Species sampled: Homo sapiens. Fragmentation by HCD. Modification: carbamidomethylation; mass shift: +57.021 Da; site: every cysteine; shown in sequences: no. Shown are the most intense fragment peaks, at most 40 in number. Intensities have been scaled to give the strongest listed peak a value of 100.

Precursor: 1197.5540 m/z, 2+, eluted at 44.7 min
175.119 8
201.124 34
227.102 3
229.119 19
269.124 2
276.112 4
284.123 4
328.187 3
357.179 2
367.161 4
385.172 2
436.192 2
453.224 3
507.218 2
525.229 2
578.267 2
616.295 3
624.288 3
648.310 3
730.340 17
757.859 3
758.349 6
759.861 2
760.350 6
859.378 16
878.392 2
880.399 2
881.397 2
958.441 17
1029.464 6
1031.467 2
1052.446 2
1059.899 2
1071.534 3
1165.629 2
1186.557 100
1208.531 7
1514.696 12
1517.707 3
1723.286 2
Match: [Acetyl]-VCKQQCFSKDIVENYFMR (0.90)
Molecular formula: C104H160N28O31S3; Precursor error: -1.3 ppm; Share of listed intensity explained: 74%; Protein: Transcription intermediary factor 1-beta (TRIM28, Q13263); Observed mass: 2393.093 Da; Order not shown by the fragments: V1-K9, F16-M17
Fragment ions:
- 175.119: y1
- 201.124: DI-CO internal
- 229.119: DI internal
- 328.187: DIV internal
- 453.224: y3
- 616.295: y4
- 730.340: y5
- 759.861: b12-NH3²⁺
- 859.378: y6
- 881.397: b14-NH3²⁺
- 958.441: y7
- 1071.534: y8
- 1186.557: y9
- 1208.531: b9
- 1517.707: b12-H2O